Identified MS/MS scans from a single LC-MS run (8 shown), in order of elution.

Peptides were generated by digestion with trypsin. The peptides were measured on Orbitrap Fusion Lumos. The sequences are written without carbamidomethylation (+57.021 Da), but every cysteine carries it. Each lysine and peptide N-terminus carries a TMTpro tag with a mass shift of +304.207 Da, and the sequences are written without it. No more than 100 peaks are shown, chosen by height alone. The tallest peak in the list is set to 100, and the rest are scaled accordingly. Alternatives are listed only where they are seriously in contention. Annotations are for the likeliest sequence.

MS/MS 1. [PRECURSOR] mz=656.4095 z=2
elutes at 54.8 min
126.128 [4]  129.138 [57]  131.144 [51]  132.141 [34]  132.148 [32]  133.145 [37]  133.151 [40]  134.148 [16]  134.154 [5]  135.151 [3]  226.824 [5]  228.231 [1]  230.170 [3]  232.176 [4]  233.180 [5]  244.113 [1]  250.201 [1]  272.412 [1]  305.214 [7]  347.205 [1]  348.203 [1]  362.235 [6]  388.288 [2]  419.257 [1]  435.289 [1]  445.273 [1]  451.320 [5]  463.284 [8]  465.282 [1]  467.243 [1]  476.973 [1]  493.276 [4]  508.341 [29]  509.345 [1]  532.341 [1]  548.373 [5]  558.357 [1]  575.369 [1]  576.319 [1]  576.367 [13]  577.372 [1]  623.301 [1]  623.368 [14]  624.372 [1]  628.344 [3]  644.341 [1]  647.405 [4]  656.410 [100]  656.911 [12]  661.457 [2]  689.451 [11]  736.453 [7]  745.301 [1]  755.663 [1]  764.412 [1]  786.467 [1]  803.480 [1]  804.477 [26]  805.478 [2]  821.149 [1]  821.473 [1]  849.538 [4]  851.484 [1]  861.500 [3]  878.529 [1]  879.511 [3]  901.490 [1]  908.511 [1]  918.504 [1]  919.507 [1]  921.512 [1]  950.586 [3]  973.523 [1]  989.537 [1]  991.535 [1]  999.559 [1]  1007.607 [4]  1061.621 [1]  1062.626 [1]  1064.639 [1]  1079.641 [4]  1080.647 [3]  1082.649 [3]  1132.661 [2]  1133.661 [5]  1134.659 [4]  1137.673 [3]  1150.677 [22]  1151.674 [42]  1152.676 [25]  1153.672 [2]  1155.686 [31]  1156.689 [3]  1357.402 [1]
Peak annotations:
- 451.32: y1 +K
- 508.34: y2 +G
- 623.37: y3 +D
- 736.45: y4 +I
- 849.54: y5 +L
- 950.59: y6 +T
- 362.24: b1 +G
- 463.28: b2 +T
- 576.37: b3 +L
- 689.45: b4 +I
- 804.48: b5 +D
- 861.50: b6 +G
- 445.27: b2-H2O
- 558.36: b3-H2O
- 786.47: b5-H2O
- 435.29: a2
- 548.37: a3
- 661.46: a4
- 647.41: precursor-H2O^2+
- 656.41: precursor^2+
- 305.21: whole tag
- 126.13: reporter
- 129.14: reporter
- 131.14: reporter
- 132.14: reporter
- 132.15: reporter
- 133.15: reporter
- 133.15: reporter
- 134.15: reporter
- 134.15: reporter
- 135.15: reporter
- 509.35: y2 M+1
- 577.37: b3 M+1
- 624.37: y3 M+1
- 656.91: precursor^2+ M+1
- 805.48: b5 M+1
Peptide call: GTLIDGK (confident)
Order taken from the database: none

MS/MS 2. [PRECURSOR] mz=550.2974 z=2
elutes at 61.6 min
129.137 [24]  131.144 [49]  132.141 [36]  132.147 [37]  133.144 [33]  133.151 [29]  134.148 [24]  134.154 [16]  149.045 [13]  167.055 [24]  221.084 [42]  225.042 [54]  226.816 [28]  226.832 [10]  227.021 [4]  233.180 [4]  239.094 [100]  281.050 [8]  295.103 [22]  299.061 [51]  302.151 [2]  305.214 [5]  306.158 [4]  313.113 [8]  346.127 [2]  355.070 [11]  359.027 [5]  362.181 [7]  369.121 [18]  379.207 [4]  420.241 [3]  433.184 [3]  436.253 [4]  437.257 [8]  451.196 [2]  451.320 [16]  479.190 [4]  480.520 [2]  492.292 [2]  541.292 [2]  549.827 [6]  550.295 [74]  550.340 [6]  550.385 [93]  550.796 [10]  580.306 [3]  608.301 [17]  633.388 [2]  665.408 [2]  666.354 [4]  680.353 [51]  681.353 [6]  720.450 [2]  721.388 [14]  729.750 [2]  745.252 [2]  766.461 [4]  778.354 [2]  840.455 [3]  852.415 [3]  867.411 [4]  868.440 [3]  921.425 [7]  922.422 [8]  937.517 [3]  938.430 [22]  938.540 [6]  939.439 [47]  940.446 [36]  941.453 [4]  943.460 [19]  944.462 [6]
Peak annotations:
- 379.21: y3 +FGR
- 492.29: y4 +L
- 680.35: y6 +GM
- 420.24: b1 +D
- 608.30: b3 +GM
- 721.39: b4 +L
- 362.18: y3-NH3
- 580.31: a3
- 541.29: precursor-H2O^2+
- 550.30: precursor^2+
- 305.21: whole tag
- 129.14: reporter
- 131.14: reporter
- 132.14: reporter
- 132.15: reporter
- 133.14: reporter
- 133.15: reporter
- 134.15: reporter
- 134.15: reporter
- 550.80: precursor^2+ M+1
- 681.35: y6 M+1
Peptide call: DGMLFGR (probable)
Order taken from the database: G2-M3, F5-R7

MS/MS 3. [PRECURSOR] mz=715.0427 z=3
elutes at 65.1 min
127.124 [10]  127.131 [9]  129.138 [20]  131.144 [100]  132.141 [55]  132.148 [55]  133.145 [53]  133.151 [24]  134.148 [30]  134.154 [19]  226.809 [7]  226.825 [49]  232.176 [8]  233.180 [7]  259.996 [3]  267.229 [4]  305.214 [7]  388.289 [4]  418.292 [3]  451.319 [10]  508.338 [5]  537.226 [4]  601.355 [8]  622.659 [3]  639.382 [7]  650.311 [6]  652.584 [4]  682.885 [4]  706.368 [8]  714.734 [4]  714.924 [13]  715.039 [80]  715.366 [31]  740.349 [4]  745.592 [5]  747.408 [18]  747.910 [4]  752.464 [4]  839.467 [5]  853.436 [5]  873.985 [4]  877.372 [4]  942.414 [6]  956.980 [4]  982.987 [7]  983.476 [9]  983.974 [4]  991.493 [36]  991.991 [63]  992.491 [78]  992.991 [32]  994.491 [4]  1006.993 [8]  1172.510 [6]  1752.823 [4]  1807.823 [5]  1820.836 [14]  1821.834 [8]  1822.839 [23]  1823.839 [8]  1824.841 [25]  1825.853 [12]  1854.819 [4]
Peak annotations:
- 537.23: y4
- 650.31: y5 +L
- 942.41: y7 +YE
- 1172.51: y9 +TE
- 601.36: b5^2+
- 682.89: b6^2+ +Y
- 747.41: b7^2+ +E
- 839.47: b9^2+ +LA
- 715.04: precursor^3+
- 305.21: whole tag
- 127.12: reporter
- 127.13: reporter
- 129.14: reporter
- 131.14: reporter
- 132.14: reporter
- 132.15: reporter
- 133.15: reporter
- 133.15: reporter
- 134.15: reporter
- 134.15: reporter
- 747.91: b7^2+ M+1
Peptide call: SFKTEYELACMR (probable)
Order taken from the database: S1-K3, T4-E5, C10-R12

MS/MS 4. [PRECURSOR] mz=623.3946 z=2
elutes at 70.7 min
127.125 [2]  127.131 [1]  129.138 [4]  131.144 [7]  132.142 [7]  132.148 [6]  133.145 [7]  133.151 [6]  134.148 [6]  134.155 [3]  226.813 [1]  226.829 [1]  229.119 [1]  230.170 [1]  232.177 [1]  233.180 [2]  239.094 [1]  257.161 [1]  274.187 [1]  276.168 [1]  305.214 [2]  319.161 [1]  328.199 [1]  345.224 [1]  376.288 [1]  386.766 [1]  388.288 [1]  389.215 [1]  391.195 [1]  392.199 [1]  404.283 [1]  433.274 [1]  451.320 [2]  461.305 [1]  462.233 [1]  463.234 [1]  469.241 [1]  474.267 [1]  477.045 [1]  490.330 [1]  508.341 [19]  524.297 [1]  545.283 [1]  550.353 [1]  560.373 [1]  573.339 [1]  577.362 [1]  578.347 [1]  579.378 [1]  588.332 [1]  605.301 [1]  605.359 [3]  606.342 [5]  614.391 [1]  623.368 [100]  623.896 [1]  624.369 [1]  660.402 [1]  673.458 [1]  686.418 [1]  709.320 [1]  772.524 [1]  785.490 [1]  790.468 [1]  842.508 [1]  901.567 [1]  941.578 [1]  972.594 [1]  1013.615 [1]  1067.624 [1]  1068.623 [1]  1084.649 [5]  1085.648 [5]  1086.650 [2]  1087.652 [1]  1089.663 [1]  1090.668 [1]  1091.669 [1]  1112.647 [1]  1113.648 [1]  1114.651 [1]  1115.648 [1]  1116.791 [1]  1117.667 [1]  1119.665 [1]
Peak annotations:
- 274.19: y2 +VR
- 345.22: y3 +A
- 474.27: y4 +E
- 573.34: y5 +V
- 686.42: y6 +I
- 785.49: y7 +V
- 842.51: y8 +G
- 404.28: b1 +V
- 461.31: b2 +G
- 560.37: b3 +V
- 673.46: b4 +I
- 772.52: b5 +V
- 901.57: b6 +E
- 257.16: y2-NH3
- 328.20: y3-NH3
- 376.29: a1
- 614.39: precursor-H2O^2+
- 305.21: whole tag
- 127.13: reporter
- 127.13: reporter
- 129.14: reporter
- 131.14: reporter
- 132.14: reporter
- 132.15: reporter
- 133.15: reporter
- 133.15: reporter
- 134.15: reporter
- 134.16: reporter
Peptide call: VGVIVEAVR (probable)
Order taken from the database: V8-R9

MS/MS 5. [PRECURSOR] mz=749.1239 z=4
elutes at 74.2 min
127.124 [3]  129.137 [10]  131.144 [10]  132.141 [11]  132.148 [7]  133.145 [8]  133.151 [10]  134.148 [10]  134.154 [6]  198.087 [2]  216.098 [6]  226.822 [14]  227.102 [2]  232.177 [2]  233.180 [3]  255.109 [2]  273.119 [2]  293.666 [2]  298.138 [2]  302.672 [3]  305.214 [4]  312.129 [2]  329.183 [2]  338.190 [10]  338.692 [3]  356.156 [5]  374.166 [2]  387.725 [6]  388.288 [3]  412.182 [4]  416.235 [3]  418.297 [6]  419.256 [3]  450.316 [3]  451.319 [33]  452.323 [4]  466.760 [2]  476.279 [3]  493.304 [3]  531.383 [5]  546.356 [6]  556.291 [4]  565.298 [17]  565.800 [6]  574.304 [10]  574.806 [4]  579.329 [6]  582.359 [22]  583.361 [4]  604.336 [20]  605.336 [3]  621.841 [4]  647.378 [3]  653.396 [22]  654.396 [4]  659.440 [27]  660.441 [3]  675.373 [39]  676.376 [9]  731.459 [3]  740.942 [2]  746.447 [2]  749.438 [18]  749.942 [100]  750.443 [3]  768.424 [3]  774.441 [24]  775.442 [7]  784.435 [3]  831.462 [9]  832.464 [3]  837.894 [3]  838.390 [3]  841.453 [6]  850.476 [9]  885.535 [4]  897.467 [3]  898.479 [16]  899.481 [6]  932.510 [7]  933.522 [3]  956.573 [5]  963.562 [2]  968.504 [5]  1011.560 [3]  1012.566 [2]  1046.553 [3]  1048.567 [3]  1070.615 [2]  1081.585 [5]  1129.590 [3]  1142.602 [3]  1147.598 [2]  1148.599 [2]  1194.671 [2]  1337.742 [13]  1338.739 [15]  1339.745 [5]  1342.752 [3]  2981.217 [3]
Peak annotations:
- 451.32: y1 +K
- 582.36: y2 +M
- 653.40: y3 +A
- 784.44: y4 +M
- 841.45: y5 +G
- 898.48: y6 +G
- 1011.56: y7 +L
- 1142.60: y8 +M
- 419.26: b1 +N
- 476.28: b2 +G
- 604.34: b3 +Q
- 675.37: b4 +A
- 774.44: b5 +V
- 831.46: b6 +G
- 932.51: b7 +T
- 1046.55: b8 +N
- 1147.60: b9 +T
- 1129.59: b9-H2O
- 647.38: a4
- 746.45: a5
- 198.09: TN-H2O internal
- 216.10: TN internal
- 255.11: GTN-H2O internal
- 273.12: GTN internal
- 329.18: NTI internal
- 374.17: GTNT internal
- 305.21: whole tag
- 127.12: reporter
- 129.14: reporter
- 131.14: reporter
- 132.14: reporter
- 132.15: reporter
- 133.15: reporter
- 133.15: reporter
- 134.15: reporter
- 134.15: reporter
- 452.32: y1 M+1
- 583.36: y2 M+1
- 605.34: b3 M+1
- 654.40: y3 M+1
- 676.38: b4 M+1
- 775.44: b5 M+1
- 832.46: b6 M+1
- 899.48: y6 M+1
- 1012.57: y7 M+1
- 1148.60: b9 M+1
Peptide call: NGQAVGTNTIGSSEACMLGGMAMK (confident)
Order taken from the database: I10-C16
Likely co-fragmented peptide: LIAEAMDK (2+), giving b2 531.38, b4 731.46, y4 768.42, y5 897.47, y6 968.50, b7 1048.57, y7 1081.59

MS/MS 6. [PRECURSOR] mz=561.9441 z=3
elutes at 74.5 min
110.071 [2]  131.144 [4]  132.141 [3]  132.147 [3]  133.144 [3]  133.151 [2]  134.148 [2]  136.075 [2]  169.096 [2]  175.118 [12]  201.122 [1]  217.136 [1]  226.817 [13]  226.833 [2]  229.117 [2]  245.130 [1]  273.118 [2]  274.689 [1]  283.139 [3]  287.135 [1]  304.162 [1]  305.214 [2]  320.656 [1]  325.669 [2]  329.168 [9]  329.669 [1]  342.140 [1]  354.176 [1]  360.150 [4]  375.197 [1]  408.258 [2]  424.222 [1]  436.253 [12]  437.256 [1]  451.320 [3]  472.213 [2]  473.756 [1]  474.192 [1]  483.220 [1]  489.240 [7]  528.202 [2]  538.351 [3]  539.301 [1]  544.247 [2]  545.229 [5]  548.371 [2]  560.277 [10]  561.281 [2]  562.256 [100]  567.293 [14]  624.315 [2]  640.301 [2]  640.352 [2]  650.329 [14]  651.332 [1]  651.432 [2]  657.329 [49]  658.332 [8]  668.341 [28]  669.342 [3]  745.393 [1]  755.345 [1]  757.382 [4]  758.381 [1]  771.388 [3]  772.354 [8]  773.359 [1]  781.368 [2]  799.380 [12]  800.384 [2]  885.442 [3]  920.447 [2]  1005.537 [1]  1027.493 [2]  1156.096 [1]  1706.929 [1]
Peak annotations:
- 175.12: y1 +R
- 304.16: y2 +E
- 375.20: y3 +A
- 489.24: y4 +N
- 560.28: y5 +A
- 657.33: y6 +P
- 329.17: y6^2+
- 772.35: y7 +D
- 885.44: y8 +L
- 436.25: b1 +M
- 567.29: b2 +M
- 668.34: b3 +T
- 799.38: b4 +M
- 1027.49: b6 +LD
- 287.14: y2-NH3
- 472.21: y4-NH3
- 640.30: y6-NH3
- 320.66: y6-NH3^2+
- 650.33: b3-H2O
- 781.37: b4-H2O
- 408.26: a1
- 539.30: a2
- 640.35: a3
- 771.39: a4
- 169.10: PA internal
- 201.12: LD-CO internal
- 217.14: ML-CO internal
- 229.12: LD internal
- 245.13: ML internal
- 283.14: PAN internal
- 354.18: PANA internal
- 483.22: PANAE internal
- 305.21: whole tag
- 131.14: reporter
- 132.14: reporter
- 132.15: reporter
- 133.14: reporter
- 133.15: reporter
- 134.15: reporter
- 329.67: y6^2+ M+1
- 437.26: b1 M+1
- 561.28: y5 M+1
- 651.33: b3-H2O M+1
- 658.33: y6 M+1
- 669.34: b3 M+1
- 773.36: y7 M+1
- 800.38: b4 M+1
Peptide call: MMTMLDPANAER (confident)
Order taken from the database: none

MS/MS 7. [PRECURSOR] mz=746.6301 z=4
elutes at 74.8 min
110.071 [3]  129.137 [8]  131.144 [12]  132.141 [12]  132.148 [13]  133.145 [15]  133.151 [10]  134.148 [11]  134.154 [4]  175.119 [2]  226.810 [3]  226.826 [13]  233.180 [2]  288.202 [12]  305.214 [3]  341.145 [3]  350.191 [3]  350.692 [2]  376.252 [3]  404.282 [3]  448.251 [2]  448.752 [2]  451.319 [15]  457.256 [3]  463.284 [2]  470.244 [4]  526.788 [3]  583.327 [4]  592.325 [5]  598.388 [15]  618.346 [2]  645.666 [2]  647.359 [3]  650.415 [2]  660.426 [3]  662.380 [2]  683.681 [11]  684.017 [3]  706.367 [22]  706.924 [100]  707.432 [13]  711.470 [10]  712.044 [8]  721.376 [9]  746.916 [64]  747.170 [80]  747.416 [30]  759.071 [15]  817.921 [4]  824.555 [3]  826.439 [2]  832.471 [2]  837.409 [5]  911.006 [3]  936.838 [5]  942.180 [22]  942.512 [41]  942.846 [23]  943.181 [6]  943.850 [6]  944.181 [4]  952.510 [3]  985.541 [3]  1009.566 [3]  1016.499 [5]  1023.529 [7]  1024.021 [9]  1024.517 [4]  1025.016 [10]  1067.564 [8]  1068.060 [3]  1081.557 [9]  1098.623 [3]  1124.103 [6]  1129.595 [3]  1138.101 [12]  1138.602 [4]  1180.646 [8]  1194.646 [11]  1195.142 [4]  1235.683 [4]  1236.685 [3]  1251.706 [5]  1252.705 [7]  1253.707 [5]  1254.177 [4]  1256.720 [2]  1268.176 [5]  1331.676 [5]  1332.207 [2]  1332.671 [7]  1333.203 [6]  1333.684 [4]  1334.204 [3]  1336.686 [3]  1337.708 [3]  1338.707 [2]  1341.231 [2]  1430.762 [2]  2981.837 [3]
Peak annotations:
- 175.12: y1 +R
- 288.20: y2 +L
- 985.54: y8
- 1098.62: y9 +L
- 1235.68: y10 +H
- 618.35: y10^2+
- 1023.53: y17^2+
- 376.25: b1 +A
- 463.28: b2 +S
- 592.33: b3 +E
- 706.37: b4 +N
- 837.41: b5 +M
- 110.07: immonium H
- 305.21: whole tag
- 129.14: reporter
- 131.14: reporter
- 132.14: reporter
- 132.15: reporter
- 133.15: reporter
- 133.15: reporter
- 134.15: reporter
- 134.15: reporter
- 1236.69: y10 M+1
Peptide call: ASENMTPQDYIGHHLNNLQLDLR (probable)
Order taken from the database: P7-H13, N16-D21

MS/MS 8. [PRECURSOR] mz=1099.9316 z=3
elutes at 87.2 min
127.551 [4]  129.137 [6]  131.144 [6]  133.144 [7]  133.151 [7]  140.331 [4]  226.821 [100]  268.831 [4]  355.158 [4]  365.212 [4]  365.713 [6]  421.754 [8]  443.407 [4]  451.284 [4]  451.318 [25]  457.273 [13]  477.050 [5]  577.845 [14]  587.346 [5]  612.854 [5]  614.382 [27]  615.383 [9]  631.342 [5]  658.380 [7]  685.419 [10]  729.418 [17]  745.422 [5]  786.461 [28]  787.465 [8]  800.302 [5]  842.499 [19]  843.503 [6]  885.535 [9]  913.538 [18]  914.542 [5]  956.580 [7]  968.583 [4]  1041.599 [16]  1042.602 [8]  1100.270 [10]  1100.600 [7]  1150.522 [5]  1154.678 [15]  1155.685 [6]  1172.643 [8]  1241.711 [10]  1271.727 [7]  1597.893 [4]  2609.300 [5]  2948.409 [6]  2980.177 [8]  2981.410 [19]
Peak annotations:
- 451.32: y1 +K
- 614.38: y2 +Y
- 685.42: y3 +A
- 786.46: y4 +T
- 885.54: y5 +V
- 956.58: y6 +A
- 1172.64: y8 +SE
- 1271.73: y9 +V
- 587.35: b3 +GPQ
- 658.38: b4 +A
- 729.42: b5 +A
- 842.50: b6 +L
- 913.54: b7 +A
- 1041.60: b8 +Q
- 1154.68: b9 +I
- 1241.71: b10 +S
- 1597.89: b14
- 129.14: reporter
- 131.14: reporter
- 133.14: reporter
- 133.15: reporter
- 615.38: y2 M+1
- 787.47: y4 M+1
- 843.50: b6 M+1
- 914.54: b7 M+1
- 1042.60: b8 M+1
- 1155.69: b9 M+1
Peptide call: GPQAALAQISGLDANSEVVSEAVTAYK (confident)
Order taken from the database: G1-Q3, G11-A14, N15-V18, S20-E21